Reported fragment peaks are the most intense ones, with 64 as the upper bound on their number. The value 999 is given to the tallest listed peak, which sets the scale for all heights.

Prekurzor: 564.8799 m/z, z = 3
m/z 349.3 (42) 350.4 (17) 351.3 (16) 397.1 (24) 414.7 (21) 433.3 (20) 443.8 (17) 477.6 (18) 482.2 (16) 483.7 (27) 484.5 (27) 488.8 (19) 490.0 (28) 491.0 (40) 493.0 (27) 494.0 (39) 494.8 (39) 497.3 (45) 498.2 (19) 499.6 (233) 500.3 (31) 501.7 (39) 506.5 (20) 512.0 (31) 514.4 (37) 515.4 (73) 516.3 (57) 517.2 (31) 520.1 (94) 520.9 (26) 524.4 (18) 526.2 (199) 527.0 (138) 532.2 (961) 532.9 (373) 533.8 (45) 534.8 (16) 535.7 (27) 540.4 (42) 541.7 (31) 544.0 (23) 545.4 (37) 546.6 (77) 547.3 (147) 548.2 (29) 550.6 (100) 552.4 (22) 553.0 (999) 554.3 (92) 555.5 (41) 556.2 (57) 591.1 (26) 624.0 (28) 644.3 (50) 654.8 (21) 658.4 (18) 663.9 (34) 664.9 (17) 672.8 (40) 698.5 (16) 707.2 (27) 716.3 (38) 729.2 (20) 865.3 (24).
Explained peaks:
y3: 349.3
parent-H3PO4+++: 532.2
y7: 865.3
Assignment: HDTSASTQS[Phospho]T[Phospho]PASSR
Posterior probability: 90%
Modifications: phosphorylation on S9 and phosphorylation on T10
Elemental formula: C59H99N21O33P2
Monoisotopic mass: 1691.6189 Da
Mass error: -0.6 ppm
Intensity explained: 21%
Bonds covered: 2 of 14
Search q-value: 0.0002
From protein: Spectrin beta chain, non-erythrocytic 1 (Sptbn1, Q62261)
Taxon: Mus musculus

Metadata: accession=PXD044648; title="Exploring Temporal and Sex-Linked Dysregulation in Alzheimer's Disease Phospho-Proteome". The sample comes from Mus musculus. The sample was digested using trypsin. These are CID spectra acquired on LTQ Orbitrap Elite. Fragment m/z values are accurate only to about 0.5.